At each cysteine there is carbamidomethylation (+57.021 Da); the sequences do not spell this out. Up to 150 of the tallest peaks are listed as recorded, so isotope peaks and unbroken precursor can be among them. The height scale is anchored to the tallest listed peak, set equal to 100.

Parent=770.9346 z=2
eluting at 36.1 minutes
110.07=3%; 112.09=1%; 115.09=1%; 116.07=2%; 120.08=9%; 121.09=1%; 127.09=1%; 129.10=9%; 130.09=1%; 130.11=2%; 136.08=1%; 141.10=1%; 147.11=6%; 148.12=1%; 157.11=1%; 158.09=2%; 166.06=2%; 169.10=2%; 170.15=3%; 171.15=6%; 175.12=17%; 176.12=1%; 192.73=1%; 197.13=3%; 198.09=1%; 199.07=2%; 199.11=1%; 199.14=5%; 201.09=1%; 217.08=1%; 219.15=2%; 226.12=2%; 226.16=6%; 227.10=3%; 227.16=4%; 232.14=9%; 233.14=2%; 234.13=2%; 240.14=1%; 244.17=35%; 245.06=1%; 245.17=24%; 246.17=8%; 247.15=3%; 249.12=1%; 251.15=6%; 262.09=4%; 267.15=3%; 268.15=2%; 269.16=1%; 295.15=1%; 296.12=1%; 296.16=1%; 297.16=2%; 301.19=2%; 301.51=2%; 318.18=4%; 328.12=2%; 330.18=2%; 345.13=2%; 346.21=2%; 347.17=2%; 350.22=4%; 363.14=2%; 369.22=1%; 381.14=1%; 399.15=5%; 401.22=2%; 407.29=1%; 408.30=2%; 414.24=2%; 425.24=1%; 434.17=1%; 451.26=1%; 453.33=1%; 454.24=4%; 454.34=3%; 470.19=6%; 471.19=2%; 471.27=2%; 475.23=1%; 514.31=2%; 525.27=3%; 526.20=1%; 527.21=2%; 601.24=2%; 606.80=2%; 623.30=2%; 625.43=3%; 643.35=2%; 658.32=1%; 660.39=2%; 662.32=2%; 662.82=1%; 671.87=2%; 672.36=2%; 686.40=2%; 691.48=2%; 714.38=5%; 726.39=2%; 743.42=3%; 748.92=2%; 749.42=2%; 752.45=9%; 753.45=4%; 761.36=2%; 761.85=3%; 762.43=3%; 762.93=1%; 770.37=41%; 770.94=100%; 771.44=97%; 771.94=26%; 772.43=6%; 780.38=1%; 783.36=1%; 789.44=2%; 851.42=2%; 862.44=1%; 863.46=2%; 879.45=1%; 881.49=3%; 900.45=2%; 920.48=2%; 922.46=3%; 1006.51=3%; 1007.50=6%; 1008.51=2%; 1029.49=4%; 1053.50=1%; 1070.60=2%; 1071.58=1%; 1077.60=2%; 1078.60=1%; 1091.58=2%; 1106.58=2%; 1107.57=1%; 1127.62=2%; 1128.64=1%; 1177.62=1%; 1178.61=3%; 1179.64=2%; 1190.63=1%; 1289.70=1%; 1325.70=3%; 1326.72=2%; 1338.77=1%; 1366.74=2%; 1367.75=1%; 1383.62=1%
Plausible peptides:
#1 VVFTGREPALGPAAR (confidence 99%)
Mods: none | Formula: C69H113N21O19 | Calculated monoisotopic mass: 1539.8522 Da | Explained intensity: 48% | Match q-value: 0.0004 | Measured neutral mass: 1539.855 Da | Order not shown by the fragments: T4-R6, P8-L10, P12-A14
Peak annotations: prec++ 770.94, prec++ iso1 771.44, prec++ iso2 771.94, y1 175.12, immonium F 120.08, y8 752.45, a2 171.15, b2 199.14, y8 iso1 753.45, y5-NH3 454.24, y12-NH3 1178.61, prec-NH3++ 762.43, y13-NH3 1325.70, y9 881.49, b6 660.39, b7 789.44, b6-NH3 643.35, b11 1127.62, y11-NH3 1077.60, y13++ 671.87, y9-H2O 863.46, y5 471.27, y13-NH3 iso1 1326.72, internal-GPAA 297.16, b10 1070.60, internal-GPA 226.12, b14 1366.74, y4 414.24, y1-NH3 158.09, b3 346.21, immonium F iso1 121.09, b14 iso1 1367.75, y1-H2O 157.11, internal-PAA 240.14, prec-NH3++ iso1 762.93, b11 iso1 1128.64, immonium R-NH3 112.09, y11-NH3 iso1 1078.60, y1 iso1 176.12

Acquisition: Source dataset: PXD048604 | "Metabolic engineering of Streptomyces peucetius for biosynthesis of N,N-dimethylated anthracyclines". The specimen is from Streptomyces peucetius subsp. caesius. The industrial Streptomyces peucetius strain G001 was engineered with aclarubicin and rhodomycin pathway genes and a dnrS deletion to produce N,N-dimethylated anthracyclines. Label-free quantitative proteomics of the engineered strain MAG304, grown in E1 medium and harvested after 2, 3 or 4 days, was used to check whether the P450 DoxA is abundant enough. enzyme=trypsin. Recorded with HCD fragmentation (instrument: Q Exactive HF).